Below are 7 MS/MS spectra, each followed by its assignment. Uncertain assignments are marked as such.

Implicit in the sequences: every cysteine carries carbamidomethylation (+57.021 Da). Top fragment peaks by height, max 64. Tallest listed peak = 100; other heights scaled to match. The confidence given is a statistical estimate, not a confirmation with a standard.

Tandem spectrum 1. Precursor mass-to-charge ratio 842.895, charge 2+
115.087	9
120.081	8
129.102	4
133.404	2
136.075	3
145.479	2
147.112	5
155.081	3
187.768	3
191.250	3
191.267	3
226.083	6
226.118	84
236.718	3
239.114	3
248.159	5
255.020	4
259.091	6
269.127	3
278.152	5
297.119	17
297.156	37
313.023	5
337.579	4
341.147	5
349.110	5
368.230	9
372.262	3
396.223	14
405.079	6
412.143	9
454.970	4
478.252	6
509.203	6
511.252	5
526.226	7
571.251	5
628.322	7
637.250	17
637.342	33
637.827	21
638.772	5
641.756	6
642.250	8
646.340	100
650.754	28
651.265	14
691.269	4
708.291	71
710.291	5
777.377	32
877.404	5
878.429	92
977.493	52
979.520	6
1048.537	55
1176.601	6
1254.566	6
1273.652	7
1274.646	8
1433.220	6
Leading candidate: [-17.0265]-QNADPQAVTMPATETK
Estimated confidence: 99%
Mods: cyclisation to pyroglutamate on the N-terminus | Share of listed intensity explained: 72% | Bond coverage: 12 of 15 | Taxon: Homo sapiens
Fragment matches: [(129.102, "y1-H2O"), (147.112, "y1"), (226.083, "b2"), (226.118, "int(PQ)"), (248.159, "y2"), (269.127, "a3"), (297.119, "b3"), (297.156, "int(PQA)"), (341.147, "int(DPQ)"), (396.223, "int(PQAV)"), (412.143, "b4"), (478.252, "y4"), (509.203, "b5"), (628.322, "y6-H2O"), (637.250, "b6"), (646.340, "y6"), (691.269, "b7-NH3"), (708.291, "b7"), (777.377, "y7"), (878.429, "y8"), (977.493, "y9"), (1048.537, "y10"), (1176.601, "y11"), (1273.652, "y12"), (1274.646, "y12 isotope")]

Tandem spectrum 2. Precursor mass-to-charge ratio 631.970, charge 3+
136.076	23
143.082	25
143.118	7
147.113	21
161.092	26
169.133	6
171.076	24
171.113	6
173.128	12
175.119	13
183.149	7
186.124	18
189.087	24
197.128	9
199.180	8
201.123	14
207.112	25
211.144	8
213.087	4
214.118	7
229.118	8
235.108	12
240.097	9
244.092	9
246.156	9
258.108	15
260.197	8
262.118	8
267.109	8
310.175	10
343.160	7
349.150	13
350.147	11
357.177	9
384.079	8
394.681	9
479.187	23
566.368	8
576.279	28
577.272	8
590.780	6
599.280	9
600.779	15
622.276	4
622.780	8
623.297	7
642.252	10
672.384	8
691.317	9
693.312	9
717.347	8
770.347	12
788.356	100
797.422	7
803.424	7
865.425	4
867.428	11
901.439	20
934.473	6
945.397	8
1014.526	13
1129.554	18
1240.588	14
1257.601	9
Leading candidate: STSFNVQDLLPDHEYK as its M+1 isotope
Estimated confidence: 45%
Other contenders: STSFN[+0.9840]VQDLLPDHEYK, 40%; none of these, 15%
Taxon: Homo sapiens
Fragment matches, assuming the first: [(136.076, "Imm-Y"), (147.113, "y1"), (161.092, "a2"), (171.076, "b2-H2O"), (183.149, "int(LP-CO)"), (186.124, "int(NV-CO)"), (189.087, "b2"), (201.123, "int(DL-CO)"), (207.112, "int(SF-CO)"), (211.144, "int(LP)"), (213.087, "int(PD)"), (214.118, "int(NV)"), (229.118, "int(DL)"), (235.108, "int(SF)"), (244.092, "int(QD)"), (258.108, "b3-H2O"), (262.118, "int(FN)"), (267.109, "int(HE)"), (310.175, "y2"), (343.160, "int(VQD)"), (349.150, "int(SFN)"), (350.147, "int(PDH)"), (357.177, "int(QDL)"), (394.681, "y6²⁺"), (479.187, "int(PDHE)"), (576.279, "y4"), (642.252, "int(PDHEY)"), (770.347, "y6-H2O"), (788.356, "y6"), (901.439, "y7"), (1014.526, "y8"), (1129.554, "y9"), (1240.588, "y10-NH3"), (1257.601, "y10")]

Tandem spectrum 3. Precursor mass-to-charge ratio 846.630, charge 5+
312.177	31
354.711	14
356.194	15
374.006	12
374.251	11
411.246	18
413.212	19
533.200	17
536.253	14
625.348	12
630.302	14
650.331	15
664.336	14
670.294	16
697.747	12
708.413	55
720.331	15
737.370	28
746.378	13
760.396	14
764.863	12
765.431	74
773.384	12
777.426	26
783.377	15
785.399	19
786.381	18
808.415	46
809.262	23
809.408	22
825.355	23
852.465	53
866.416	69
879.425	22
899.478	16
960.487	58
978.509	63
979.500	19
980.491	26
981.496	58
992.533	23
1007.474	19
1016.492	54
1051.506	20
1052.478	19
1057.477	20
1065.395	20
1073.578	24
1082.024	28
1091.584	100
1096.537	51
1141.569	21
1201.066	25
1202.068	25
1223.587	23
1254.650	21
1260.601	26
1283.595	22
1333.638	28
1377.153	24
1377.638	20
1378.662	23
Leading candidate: KYSVWIGGSILASLSTFQQMWISKQEYDESGPSIVHR as its M+1 isotope
Estimated confidence: 85%
Other contenders: none of these, 15%
Mods: none | Share of listed intensity explained: 50% | Bond coverage: 15 of 36
Fragment matches: [(312.177, "y2"), (354.711, "y6²⁺"), (411.246, "y3"), (630.302, "y11²⁺"), (664.336, "b5"), (708.413, "y6"), (760.396, "b6-NH3"), (765.431, "y7"), (777.426, "b6"), (852.465, "y8"), (866.416, "y15²⁺"), (960.487, "b9-H2O"), (978.509, "b9"), (981.496, "y9"), (1007.474, "y17-NH3²⁺"), (1073.578, "b10-H2O"), (1091.584, "b10"), (1096.537, "y10"), (1201.066, "y20-NH3²⁺"), (1333.638, "y22²⁺"), (1377.153, "y23²⁺")]

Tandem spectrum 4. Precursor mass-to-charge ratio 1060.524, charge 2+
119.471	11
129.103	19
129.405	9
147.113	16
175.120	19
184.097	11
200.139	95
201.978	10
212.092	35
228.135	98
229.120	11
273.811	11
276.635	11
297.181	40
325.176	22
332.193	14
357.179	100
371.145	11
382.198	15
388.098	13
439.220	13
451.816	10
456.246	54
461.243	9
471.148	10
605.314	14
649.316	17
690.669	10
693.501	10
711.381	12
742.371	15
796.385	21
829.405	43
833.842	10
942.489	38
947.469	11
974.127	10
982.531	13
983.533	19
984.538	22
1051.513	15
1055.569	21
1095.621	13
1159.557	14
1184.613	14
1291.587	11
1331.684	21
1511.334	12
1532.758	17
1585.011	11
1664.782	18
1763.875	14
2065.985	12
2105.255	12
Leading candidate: NIEVMNSFELLSHTVEEK as its M+1 isotope
Estimated confidence: 90%
Mods: none | Share of listed intensity explained: 53% | Bond coverage: 12 of 17 | Taxon: Homo sapiens
Fragment matches: [(129.103, "y1-H2O"), (147.113, "y1"), (200.139, "a2"), (228.135, "b2"), (229.120, "int(EV)"), (357.179, "b3"), (439.220, "b4-NH3"), (456.246, "b4"), (605.314, "y5"), (742.371, "y6"), (829.405, "y7"), (942.489, "y8"), (1051.513, "p-NH3²⁺"), (1055.569, "y9"), (1184.613, "y10"), (1331.684, "y11"), (1532.758, "y13")]

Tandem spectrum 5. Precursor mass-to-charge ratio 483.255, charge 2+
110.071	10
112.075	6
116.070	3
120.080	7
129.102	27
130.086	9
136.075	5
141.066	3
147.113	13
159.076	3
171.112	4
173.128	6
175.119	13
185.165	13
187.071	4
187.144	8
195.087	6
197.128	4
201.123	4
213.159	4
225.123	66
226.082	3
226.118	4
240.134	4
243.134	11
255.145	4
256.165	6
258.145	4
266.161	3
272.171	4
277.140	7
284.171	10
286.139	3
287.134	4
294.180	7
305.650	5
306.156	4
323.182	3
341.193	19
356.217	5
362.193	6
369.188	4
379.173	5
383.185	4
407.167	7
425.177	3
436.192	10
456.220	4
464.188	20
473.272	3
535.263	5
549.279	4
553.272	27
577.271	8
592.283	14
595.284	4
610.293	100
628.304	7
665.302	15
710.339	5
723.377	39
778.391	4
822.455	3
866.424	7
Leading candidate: [+42.0106]-TVIGPDGHK
Estimated confidence: 99%
Mods: acetylation on the N-terminus | Share of listed intensity explained: 66% | Bond coverage: 7 of 8 | Taxon: Homo sapiens
Fragment matches: [(110.071, "Imm-H"), (116.070, "a1"), (129.102, "y1-H2O"), (130.086, "y1-NH3"), (147.113, "y1"), (171.112, "int(IG)"), (185.165, "int(VI-CO)"), (195.087, "int(GH)"), (213.159, "int(VI)"), (225.123, "b2-H2O"), (243.134, "b2"), (266.161, "y2-H2O"), (277.140, "y5²⁺"), (284.171, "y2"), (305.650, "y6²⁺"), (323.182, "y3-H2O"), (341.193, "y3"), (356.217, "b3"), (362.193, "y7²⁺"), (407.167, "int(PDGH)"), (456.220, "y4"), (535.263, "y5-H2O"), (553.272, "y5"), (592.283, "y6-H2O"), (610.293, "y6"), (723.377, "y7")]

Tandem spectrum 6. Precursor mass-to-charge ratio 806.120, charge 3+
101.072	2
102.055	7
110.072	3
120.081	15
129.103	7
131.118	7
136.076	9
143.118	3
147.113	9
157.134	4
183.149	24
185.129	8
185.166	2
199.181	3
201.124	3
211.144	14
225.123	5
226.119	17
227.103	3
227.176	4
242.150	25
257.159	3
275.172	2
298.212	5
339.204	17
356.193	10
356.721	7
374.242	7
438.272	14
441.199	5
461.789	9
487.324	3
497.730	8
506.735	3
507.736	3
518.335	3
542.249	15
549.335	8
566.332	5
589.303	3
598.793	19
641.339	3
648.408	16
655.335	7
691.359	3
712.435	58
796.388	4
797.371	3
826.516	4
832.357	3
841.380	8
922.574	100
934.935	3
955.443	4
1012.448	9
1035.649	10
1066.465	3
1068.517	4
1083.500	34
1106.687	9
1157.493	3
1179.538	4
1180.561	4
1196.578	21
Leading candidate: LQNPDLDSEALLALPLPQLVQK as its M+1 isotope
Estimated confidence: 90%
Mods: none | Share of listed intensity explained: 76% | Bond coverage: 14 of 21 | Taxon: Homo sapiens
Fragment matches: [(101.072, "Imm-Q"), (102.055, "Imm-E"), (129.103, "y1-H2O"), (147.113, "y1"), (157.134, "int(AL-CO)"), (183.149, "int(LP-CO)"), (185.129, "int(AL)"), (199.181, "int(LL-CO)"), (211.144, "int(LP)"), (225.123, "b2-NH3"), (226.119, "int(PQ)"), (227.176, "int(LL)"), (242.150, "b2"), (257.159, "y2-H2O"), (275.172, "y2"), (298.212, "int(ALL)"), (339.204, "int(LPQ)"), (356.193, "b3"), (356.721, "y6²⁺"), (374.242, "y3"), (438.272, "int(PQLV)"), (441.199, "int(PDLD)"), (461.789, "y8²⁺"), (487.324, "y4"), (518.335, "y9²⁺"), (566.332, "int(PQLVQ)"), (648.408, "int(PLPQLV)"), (712.435, "y6"), (796.388, "b7"), (922.574, "y8"), (1012.448, "b9"), (1035.649, "y9"), (1066.465, "b10-NH3"), (1083.500, "b10"), (1106.687, "y10"), (1196.578, "b11")]

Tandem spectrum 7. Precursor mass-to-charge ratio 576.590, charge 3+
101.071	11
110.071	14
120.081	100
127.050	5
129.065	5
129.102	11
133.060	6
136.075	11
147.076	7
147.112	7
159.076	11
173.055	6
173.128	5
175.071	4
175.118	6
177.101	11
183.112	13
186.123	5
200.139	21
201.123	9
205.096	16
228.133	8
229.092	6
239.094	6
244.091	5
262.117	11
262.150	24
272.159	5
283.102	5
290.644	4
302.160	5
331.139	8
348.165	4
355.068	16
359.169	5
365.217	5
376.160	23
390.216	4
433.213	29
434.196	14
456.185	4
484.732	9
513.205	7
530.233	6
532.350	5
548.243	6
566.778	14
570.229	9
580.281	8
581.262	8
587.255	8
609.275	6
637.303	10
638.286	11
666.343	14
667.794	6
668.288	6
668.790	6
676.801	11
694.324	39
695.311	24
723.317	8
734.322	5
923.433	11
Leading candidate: FGGNPGGFGN[+0.9840]QGGFGNSR
Estimated confidence: 45%
Other contenders: FGGNPGGFGNQ[+0.9840]GGFGNSR, 25%; FGGNPGGFGNQGGFGNSR as its M+1 isotope, 15%; FGGNPGGFGNQGGFGN[+0.9840]SR, 5%
Taxon: Homo sapiens
Fragment matches, assuming the first: [(101.071, "Imm-Q"), (120.081, "Imm-F"), (173.055, "int(GN[+0.9840])"), (175.118, "y1"), (177.101, "a2"), (205.096, "b2"), (229.092, "int(GGN)"), (244.091, "int(N[+0.9840]Q)"), (262.117, "b3"), (262.150, "y2"), (290.644, "y5²⁺"), (348.165, "a4"), (359.169, "y3-NH3"), (376.160, "b4"), (433.213, "y4"), (456.185, "b5-NH3"), (513.205, "b6-NH3"), (530.233, "b6"), (570.229, "b7-NH3"), (580.281, "y5"), (587.255, "b7"), (637.303, "y6"), (667.794, "y14-H2O²⁺"), (668.288, "y14-NH3²⁺"), (668.790, "y14-NH3²⁺ isotope"), (676.801, "y14²⁺"), (694.324, "y7"), (734.322, "b8")]

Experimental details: The sample was sourced from Homo sapiens. Digested with trypsin. The data were collected using HCD fragmentation.